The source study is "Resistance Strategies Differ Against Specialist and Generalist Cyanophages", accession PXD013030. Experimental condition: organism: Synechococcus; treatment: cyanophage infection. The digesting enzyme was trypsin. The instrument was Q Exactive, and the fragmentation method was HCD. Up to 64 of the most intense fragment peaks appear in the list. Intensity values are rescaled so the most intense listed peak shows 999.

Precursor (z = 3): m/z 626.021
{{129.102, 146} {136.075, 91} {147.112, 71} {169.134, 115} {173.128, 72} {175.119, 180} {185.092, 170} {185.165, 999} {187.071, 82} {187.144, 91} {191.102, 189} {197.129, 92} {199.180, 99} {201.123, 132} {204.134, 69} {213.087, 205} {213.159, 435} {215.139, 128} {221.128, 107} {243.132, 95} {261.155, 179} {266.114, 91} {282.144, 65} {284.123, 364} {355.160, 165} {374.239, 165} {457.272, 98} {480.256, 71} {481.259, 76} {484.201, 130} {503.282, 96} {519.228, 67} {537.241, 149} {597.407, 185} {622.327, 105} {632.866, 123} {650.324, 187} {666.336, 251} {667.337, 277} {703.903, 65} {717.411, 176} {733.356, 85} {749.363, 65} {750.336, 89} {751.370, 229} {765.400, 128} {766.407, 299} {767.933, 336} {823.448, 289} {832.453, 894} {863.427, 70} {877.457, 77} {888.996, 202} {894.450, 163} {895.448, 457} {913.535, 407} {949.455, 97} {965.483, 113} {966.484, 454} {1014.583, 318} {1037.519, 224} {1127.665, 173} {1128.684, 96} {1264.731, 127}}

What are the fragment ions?
185.165 a(2); 832.453 y(17)++; 213.159 b(2); 913.535 y(9); 767.933 y(16)++; 1014.583 y(10); 823.448 y(17)-H2O++; 888.996 y(18)++; 261.155 y(3); 717.411 y(7); 1127.665 y(11); 374.239 y(4); 129.102 y(1)-H2O; 201.123 int(VT); 215.139 int(LT); 1264.731 y(12); 632.866 y(12)++; 169.134 int(PV-CO); 457.272 y(9)++; 503.282 y(5); 243.132 int(LE); 197.129 int(PV); 187.144 int(LT-CO); 187.071 int(EG); 173.128 int(VT-CO); 147.112 y(1); 204.134 y(2); 703.903 y(14)++

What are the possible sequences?
VLEGAAAHLTPVTLELGGK
Probability: 0.99
Looks chimeric with: DPAAEVWTGFR/2 at m/z 624.80, with 175.119 y(1); 213.087 b(2); 284.123 b(3); 355.160 b(4); 480.256 y(4); 484.201 b(5); 666.336 y(5); 765.400 y(6); 894.450 y(7); 965.483 y(8)